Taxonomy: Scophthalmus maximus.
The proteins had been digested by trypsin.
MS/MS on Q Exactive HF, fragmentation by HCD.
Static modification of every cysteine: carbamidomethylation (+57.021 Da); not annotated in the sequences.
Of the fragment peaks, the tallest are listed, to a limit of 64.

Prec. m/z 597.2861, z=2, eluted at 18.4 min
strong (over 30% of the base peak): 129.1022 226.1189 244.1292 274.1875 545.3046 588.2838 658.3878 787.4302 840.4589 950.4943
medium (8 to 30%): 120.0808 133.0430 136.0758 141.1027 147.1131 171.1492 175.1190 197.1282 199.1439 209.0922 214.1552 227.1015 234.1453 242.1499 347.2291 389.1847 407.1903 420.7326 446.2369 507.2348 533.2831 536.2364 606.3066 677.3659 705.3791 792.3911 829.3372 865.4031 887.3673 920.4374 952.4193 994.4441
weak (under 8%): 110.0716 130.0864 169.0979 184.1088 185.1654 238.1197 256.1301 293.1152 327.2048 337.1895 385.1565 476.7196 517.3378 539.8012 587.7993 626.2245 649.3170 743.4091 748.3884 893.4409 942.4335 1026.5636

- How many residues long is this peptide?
  It has 10 residues.

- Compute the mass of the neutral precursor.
  First m/z − 1.00728, then × 2: 1192.558 Da.

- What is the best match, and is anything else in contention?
  QLCDCGIISK
Confidence: 99%

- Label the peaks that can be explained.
  129.1022 -> y1-H2O; 588.2838 -> precursor-H2O²⁺; 234.1453 -> y2; 952.4193 -> y8; 792.3911 -> y7; 133.0430 -> imm(C(cam)); 214.1552 -> a2; 347.2291 -> y3; 147.1131 -> y1; 829.3372 -> b7-H2O; 677.3659 -> y6; 242.1499 -> b2; 130.0864 -> y1-NH3; 385.1565 -> b3-NH3; 476.7196 -> y8²⁺; 517.3378 -> y5

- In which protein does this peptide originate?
  Desmoplakin-like (F2P81_000545, A0A6A4TXT8), residues 1868 to 1877 (not unique: other genes encoding it, 2).